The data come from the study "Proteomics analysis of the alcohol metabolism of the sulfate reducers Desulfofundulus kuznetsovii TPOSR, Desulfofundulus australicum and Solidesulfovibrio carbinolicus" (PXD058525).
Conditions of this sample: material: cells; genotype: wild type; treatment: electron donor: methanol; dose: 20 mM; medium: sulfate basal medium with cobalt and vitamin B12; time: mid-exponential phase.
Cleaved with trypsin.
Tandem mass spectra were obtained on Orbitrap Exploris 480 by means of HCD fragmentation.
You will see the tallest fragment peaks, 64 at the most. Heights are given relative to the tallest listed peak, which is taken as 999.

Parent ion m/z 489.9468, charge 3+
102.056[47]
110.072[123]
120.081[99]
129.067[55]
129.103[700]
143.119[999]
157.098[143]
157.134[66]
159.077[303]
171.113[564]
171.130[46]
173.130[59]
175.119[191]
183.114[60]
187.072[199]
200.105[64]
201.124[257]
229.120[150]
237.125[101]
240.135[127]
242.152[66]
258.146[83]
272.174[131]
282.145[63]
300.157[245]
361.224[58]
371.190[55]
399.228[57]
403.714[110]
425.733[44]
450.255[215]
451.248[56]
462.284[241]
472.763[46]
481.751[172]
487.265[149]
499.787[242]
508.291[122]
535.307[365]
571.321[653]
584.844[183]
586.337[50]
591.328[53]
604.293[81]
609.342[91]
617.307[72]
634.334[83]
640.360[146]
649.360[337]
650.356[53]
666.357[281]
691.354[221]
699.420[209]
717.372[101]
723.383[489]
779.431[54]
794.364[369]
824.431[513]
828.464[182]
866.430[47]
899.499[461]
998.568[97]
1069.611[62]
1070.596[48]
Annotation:
y(1): 175.119
y(5): 571.321
y(6): 699.420
y(7): 828.464
y(8): 899.499
y(8) 2+: 450.255
y(9): 998.568
y(9) 2+: 499.787
y(10): 1069.611
y(10) 2+: 535.307
y(11) 2+: 584.844
y(12) 2+: 649.360
b(2): 171.113
b(3): 300.157
b(4): 399.228
b(7): 640.360
b(3)-H2O: 282.145
a(2): 143.119
int VE-CO: 201.124
int VE: 229.120
int AVA: 242.152
Imm-E: 102.056
Top candidate: AVEVAVAEKPELGR
Probability: 99%
Other candidates: nothing close
Modifications: none
Precursor mass error: +6.3 ppm
Share of listed intensity explained: 49%
Cleavages seen: 9 of 13
Protein: Curli production assembly/transport component CsgG (C3Y92_04135, A0A4P6HH83)
Neutral mass: 1466.819 Da
Order not shown by the fragments: A1-V2, P10-G13
Further peaks fit a co-eluting peptide: GVTGGTFSVR [z=2] - b(2) 157.098, b(3) 258.146, y(3) 361.224, y(4) 508.291, y(5) 609.342, y(6) 666.357, y(7) 723.383, y(8) 824.431